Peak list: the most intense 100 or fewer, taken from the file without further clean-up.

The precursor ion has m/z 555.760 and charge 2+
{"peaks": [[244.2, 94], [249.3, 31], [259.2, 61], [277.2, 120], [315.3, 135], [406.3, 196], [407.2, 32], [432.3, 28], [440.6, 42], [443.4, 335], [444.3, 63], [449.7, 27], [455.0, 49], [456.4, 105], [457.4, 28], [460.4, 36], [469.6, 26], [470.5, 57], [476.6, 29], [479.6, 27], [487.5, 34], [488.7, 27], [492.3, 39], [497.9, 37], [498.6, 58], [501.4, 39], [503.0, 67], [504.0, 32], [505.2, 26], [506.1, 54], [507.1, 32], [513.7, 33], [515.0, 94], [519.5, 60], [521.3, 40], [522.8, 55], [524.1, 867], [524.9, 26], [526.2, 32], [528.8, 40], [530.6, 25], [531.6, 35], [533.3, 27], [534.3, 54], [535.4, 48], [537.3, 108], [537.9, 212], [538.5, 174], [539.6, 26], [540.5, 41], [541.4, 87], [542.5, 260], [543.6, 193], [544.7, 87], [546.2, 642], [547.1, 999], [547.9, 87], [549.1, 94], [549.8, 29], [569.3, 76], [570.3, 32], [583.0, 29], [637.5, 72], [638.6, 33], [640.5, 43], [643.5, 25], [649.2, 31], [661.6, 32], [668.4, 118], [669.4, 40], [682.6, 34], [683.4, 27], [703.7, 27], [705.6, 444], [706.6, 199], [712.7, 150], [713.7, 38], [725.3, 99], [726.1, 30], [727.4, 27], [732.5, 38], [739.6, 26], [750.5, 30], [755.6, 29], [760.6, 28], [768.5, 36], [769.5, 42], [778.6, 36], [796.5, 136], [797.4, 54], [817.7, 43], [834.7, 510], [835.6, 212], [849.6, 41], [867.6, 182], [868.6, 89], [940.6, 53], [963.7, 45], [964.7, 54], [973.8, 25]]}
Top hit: M[Oxidation]EEYVGAAPK, probability 0.99
Modifications: oxidation on M1; Share of listed intensity explained: 47%; Bonds covered: 7 of 9
Peaks accounted for: y2 (244.2) | a2 (249.3) | b2-H2O (259.2) | b2 (277.2) | y3 (315.3) | b3 (406.3) | b3 13C (407.2) | y5 (443.4) | y5 13C (444.3) | y6 (542.5) | prec-H2O²⁺ (547.1) | b4 (569.3) | b4 13C (570.3) | b5 (668.4) | b5 13C (669.4) | y7 (705.6) | y7 13C (706.6) | b6 (725.3) | b6 13C (726.1) | b7 (796.5) | b7 13C (797.4) | y8 (834.7) | y8 13C (835.6) | b8 (867.6) | b8 13C (868.6)

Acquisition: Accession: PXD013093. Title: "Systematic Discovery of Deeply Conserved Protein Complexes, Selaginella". The sample was prepared from Selaginella moellendorffii. enzyme=trypsin. The data come from Orbitrap Fusion Lumos. Fragments were measured at unit resolution, so match them within 0.5 m/z.